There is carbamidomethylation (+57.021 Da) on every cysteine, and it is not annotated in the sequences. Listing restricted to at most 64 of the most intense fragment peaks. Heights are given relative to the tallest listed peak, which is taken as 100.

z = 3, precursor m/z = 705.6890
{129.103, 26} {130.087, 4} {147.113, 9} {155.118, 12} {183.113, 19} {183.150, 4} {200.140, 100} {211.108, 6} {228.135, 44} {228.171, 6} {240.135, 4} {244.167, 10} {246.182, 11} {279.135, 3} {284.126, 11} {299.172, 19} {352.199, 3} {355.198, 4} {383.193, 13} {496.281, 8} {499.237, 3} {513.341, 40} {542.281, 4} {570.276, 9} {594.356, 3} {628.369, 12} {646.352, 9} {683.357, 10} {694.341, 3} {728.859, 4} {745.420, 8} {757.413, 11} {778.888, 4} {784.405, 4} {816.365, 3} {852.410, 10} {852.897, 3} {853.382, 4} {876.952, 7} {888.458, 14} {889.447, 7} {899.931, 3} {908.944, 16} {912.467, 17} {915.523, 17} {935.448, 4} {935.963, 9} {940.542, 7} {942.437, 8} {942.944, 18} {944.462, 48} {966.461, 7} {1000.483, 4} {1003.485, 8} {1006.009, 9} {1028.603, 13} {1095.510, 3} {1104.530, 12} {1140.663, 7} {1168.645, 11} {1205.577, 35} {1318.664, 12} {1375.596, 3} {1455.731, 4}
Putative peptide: NLALM(ox)THITTDMEDGPIVK - confident
Elemental formula: C90H151N23O31S2 | Precursor mass error: +3.0 ppm | Share of listed intensity explained: 66% | Cleavages seen: 15 of 18 | Taxon: Homo sapiens | Measured neutral mass: 2114.045 Da | Order not fixed by the main ion series: N1-L2, G15-I17
Annotated peaks:
{129.103, 26}(y1-H2O) {130.087, 4}(y1-NH3) {147.113, 9}(y1) {155.118, 12}(n/a) {183.113, 19}(n/a) {183.150, 4}(n/a) {200.140, 100}(a2) {211.108, 6}(b2-NH3) {228.135, 44}(b2) {228.171, 6}(y2-H2O) {240.135, 4}(n/a) {244.167, 10}(n/a) {246.182, 11}(y2) {279.135, 3}(n/a) {284.126, 11}(n/a) {299.172, 19}(b3) {352.199, 3}(THI internal) {355.198, 4}(n/a) {383.193, 13}(DGPI internal) {496.281, 8}(n/a) {499.237, 3}(LM(ox)TH internal) {513.341, 40}(y5) {542.281, 4}(n/a) {570.276, 9}(n/a) {594.356, 3}(n/a) {628.369, 12}(y6) {646.352, 9}(n/a) {683.357, 10}(n/a) {694.341, 3}(n/a) {728.859, 4}(n/a) {745.420, 8}(n/a) {757.413, 11}(y7) {778.888, 4}(y14++) {784.405, 4}(n/a) {816.365, 3}(n/a) {852.410, 10}(y15++) {852.897, 3}(n/a) {853.382, 4}(n/a) {876.952, 7}(y16-CH4SO++) {888.458, 14}(y8) {889.447, 7}(n/a) {899.931, 3}(n/a) {908.944, 16}(y16++) {912.467, 17}(y17-CH4SO++) {915.523, 17}(n/a) {935.448, 4}(b17++) {935.963, 9}(y17-NH3++) {940.542, 7}(n/a) {942.437, 8}(n/a) {942.944, 18}(n/a) {944.462, 48}(y17++) {966.461, 7}(n/a) {1000.483, 4}(n/a) {1003.485, 8}(y9) {1006.009, 9}(n/a) {1028.603, 13}(n/a) {1095.510, 3}(n/a) {1104.530, 12}(y10) {1140.663, 7}(n/a) {1168.645, 11}(n/a) {1205.577, 35}(y11) {1318.664, 12}(y12) {1375.596, 3}(n/a) {1455.731, 4}(y13)

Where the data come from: Species sampled: Homo sapiens. Proteins were digested with trypsin. The fragments were produced by HCD.